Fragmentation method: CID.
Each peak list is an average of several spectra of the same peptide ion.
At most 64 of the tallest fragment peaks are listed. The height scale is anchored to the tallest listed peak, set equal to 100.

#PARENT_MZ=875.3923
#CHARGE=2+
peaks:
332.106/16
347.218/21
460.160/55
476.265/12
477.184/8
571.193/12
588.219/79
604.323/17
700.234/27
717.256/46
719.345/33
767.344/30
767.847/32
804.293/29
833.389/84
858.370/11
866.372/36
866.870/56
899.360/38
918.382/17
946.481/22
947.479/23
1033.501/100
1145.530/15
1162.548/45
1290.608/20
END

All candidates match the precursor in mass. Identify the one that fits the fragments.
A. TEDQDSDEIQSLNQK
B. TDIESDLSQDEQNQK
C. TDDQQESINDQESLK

TDDQQESINDQESLK, option C. Tally of matched b and y ions: 0 for A, 1 for B and 15 for C.

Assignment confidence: very strong
Peak labels: 332.106 = b(3), 347.218 = y(3), 460.160 = b(4), 476.265 = y(4), 571.193 = b(5)-NH3, 588.219 = b(5), 604.323 = y(5), 700.234 = b(6)-NH3, 717.256 = b(6), 719.345 = y(6), 767.344 = y(13)++, 767.847 = y(13)++ M+1, 804.293 = b(7), 833.389 = y(7), 866.372 = prec-H2O++, 866.870 = prec-NH3++, 899.360 = b(8)-H2O, 946.481 = y(8), 947.479 = y(8) M+1, 1033.501 = y(9), 1145.530 = y(10)-NH3, 1162.548 = y(10), 1290.608 = y(11)